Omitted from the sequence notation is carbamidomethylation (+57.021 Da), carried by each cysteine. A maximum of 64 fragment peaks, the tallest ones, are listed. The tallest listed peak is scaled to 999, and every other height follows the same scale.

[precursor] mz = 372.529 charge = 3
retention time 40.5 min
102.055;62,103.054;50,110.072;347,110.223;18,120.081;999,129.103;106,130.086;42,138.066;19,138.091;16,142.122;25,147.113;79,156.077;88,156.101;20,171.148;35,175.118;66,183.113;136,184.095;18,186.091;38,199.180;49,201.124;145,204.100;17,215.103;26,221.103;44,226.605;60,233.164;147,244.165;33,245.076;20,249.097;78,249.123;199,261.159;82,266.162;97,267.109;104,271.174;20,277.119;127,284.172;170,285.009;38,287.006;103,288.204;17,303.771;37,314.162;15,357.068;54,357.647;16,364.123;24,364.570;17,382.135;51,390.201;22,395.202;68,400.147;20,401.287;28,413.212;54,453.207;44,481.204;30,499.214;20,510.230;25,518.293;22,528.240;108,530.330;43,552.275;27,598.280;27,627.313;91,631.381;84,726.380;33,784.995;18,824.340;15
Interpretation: LFEVVDEHK (confident, 99%)
Modifications: none
Theoretical neutral mass: 1114.5659 Da
Intensity explained: 68%
Measured neutral mass: 1114.565 Da
Order not fixed by the main ion series: L1-F2
Assignments: 147.113 y1; 284.172 y2; 413.212 y3; 528.240 y4; 627.313 y5; 314.162 y5(2+); 726.380 y6; 261.159 b2; 390.201 b3; 129.103 y1-18; 130.086 y1-17; 266.162 y2-18; 395.202 y3-18; 510.230 y4-18; 233.164 a2; 215.103 internal-VD; 245.076 internal-DE; 249.097 internal-EH-18; 249.123 internal-FE-28; 267.109 internal-EH; 277.119 internal-FE; 364.123 internal-DEH-18; 382.135 internal-DEH; 481.204 internal-VDEH; 102.055 immonium E; 110.072 immonium H; 120.081 immonium F

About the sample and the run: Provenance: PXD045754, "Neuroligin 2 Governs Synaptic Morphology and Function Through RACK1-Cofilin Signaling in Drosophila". The sample was prepared from Drosophila melanogaster. Sample conditions: extract: affinity pull-down. Digested with trypsin. For these measurements the instrument was Q Exactive and fragmentation was done by HCD.